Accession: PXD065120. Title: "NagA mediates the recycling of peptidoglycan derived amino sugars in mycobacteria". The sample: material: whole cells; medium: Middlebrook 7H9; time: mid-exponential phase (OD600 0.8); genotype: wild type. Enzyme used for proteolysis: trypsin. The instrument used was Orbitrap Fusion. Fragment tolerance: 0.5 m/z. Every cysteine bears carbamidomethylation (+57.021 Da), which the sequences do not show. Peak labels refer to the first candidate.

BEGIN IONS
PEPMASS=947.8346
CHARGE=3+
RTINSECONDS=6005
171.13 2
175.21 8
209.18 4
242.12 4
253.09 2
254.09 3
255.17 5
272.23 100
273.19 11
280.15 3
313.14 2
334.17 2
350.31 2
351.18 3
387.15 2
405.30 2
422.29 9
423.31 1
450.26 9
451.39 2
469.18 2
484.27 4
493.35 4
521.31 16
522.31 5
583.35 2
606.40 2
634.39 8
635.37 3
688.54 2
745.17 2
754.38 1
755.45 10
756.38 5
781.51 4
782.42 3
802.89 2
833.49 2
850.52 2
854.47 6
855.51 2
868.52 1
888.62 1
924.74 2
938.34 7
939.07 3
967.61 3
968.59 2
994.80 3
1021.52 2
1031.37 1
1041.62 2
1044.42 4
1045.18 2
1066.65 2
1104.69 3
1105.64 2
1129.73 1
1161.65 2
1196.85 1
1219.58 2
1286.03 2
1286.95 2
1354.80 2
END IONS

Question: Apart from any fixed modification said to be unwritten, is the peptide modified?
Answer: No, none.

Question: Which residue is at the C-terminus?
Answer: R, that is, arginine.

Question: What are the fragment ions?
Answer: 175.21 -> y1 +R | 272.23 -> y2 +P | 755.45 -> y7 | 854.47 -> y8 +V | 745.17 -> y14(2+) | 171.13 -> b2 +VA | 242.12 -> b3 +A | 450.26 -> b5 +AH | 521.31 -> b6 +A | 634.39 -> b7 +I | 781.51 -> b8 +F | 868.52 -> b9 +S | 1066.65 -> b11 +VV | 994.80 -> b20(2+) | 255.17 -> y2-NH3 | 422.29 -> a5 | 493.35 -> a6 | 451.39 -> b5 iso1 | 522.31 -> b6 iso1 | 635.37 -> b7 iso1 | 756.38 -> y7 iso1 | 855.51 -> y8 iso1

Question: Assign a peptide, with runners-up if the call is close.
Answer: VAAAHAIFSVVGDDLGVDHIVPSALDPR, 99%

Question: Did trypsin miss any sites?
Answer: Missed sites: 0.

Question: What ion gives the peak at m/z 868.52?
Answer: Ion: b9. m/z: 868.52. Corresponds to the first 9 residues (VAAAHAIFS), charge 1+.

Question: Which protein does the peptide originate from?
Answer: Malate dehydrogenase (Oxaloacetate decarboxylating) (MSMEI_4928, I7G6R7), residues 347 to 374; the same sequence is also encoded elsewhere (other genes: 1).

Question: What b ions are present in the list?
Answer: b2, b3, b5, b6, b7, b8, b9, b11 and b20.